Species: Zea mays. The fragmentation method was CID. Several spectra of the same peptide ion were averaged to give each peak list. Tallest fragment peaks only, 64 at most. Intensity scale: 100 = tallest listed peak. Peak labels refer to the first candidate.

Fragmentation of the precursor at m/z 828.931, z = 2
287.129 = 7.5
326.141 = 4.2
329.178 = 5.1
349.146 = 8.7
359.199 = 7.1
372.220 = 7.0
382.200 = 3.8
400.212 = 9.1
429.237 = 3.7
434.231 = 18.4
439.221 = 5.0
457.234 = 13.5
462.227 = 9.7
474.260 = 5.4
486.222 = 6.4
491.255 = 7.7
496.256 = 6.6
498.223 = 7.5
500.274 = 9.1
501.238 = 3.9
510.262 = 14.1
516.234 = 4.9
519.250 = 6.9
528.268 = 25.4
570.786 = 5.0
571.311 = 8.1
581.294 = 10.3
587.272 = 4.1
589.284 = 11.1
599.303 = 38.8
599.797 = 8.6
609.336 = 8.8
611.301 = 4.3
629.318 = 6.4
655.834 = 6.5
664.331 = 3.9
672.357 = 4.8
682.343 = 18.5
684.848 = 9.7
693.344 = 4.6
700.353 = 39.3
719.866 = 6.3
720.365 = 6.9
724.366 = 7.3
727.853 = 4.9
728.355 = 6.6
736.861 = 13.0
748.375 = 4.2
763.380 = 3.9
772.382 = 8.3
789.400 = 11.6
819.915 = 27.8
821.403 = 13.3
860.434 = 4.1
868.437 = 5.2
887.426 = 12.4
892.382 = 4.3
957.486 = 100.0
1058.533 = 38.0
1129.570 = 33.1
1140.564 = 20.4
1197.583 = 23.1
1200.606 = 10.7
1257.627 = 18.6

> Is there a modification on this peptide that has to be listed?
No reportable modification.

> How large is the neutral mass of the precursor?
1655.847 Da, i.e. (m/z − 1.00728) × 2.

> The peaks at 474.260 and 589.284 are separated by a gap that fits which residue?
The residue mass of aspartate (D) is 115.027, which matches the gap of 115.024.

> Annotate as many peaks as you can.
* 474.260 = y4+
* 589.284 = y5+
* 789.400 = y7+
* 860.434 = y8+
* 957.486 = y9+
* 1058.533 = y10+
* 1129.570 = y11+
* 1200.606 = y12+
* 1257.627 = y13+
* 629.318 = y13++
* 693.344 = y15++
* 736.861 = y16++
* 772.382 = y17++
* 329.178 = b4+
* 400.212 = b5+
* 457.234 = b6+
* 528.268 = b7+
* 599.303 = b8+
* 700.353 = b9+
* 868.437 = b11+
* 655.834 = y14-H2O++
* 727.853 = y16-H2O++
* 763.380 = y17-H2O++
* 382.200 = b5-H2O+
* 439.221 = b6-H2O+
* 510.262 = b7-H2O+
* 581.294 = b8-H2O+
* 682.343 = b9-H2O+
* 372.220 = a5+
* 429.237 = a6+
* 500.274 = a7+
* 571.311 = a8+
* 672.357 = a9+
* 819.915 = precursor-H2O++
* 287.129 = int. ASGA
* 728.355 = y16-H2O++ M+1

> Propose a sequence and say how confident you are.
1. LASGAGAATPASIDAIDR | 99%

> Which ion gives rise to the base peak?
The peak at m/z 957.486 comes from y9+, that is, the last 9 residues (PASIDAIDR), charge 1+.

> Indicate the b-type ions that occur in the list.
b4, b5, b6, b7, b8, b9 and b11.

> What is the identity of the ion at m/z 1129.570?
m/z 1129.570, ion y11+, the last 11 residues (ATPASIDAIDR), charge 1+.

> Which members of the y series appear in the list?
y4, y5, y7, y8, y9, y10, y11, y12, y13, y15, y16 and y17.